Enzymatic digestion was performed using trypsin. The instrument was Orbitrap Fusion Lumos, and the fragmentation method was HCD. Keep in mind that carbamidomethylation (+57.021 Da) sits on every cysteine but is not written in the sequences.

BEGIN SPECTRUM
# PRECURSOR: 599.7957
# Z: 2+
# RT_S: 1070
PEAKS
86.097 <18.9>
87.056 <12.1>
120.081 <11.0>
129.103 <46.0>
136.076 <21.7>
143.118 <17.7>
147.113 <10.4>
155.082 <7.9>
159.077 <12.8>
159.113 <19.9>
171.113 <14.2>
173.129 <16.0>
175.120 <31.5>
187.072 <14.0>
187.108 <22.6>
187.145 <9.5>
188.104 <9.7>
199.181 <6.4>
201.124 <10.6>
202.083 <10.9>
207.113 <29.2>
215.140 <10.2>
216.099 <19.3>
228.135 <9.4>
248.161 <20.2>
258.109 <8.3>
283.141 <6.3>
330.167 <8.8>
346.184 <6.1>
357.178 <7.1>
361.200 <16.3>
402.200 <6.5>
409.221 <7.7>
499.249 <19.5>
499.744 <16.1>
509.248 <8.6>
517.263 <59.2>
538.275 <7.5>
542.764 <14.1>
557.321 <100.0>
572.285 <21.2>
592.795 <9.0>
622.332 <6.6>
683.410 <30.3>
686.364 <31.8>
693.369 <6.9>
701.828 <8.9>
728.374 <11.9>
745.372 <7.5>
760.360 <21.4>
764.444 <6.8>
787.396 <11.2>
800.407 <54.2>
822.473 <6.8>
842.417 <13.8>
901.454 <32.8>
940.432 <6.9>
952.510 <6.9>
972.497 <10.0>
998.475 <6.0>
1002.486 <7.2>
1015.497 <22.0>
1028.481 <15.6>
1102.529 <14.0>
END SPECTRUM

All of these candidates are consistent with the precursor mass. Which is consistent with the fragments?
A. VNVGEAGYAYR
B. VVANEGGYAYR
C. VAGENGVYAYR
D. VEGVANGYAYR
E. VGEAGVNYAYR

Best fit: C
How many b and y ions match? 4 for A, 3 for B, 9 for C, 3 for D and 5 for E.

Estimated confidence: secure, 99%
Fragment matches: y1 +R 175.120, y3 +AY 409.221, y4 +Y 572.285, y6 +GV 728.374, y7 +N 842.417, y9 +GE 1028.481, b2 +VA 171.113, b3 +G 228.135, b4 +E 357.178, a2 143.118, Imm-N 87.056, Imm-Y 136.076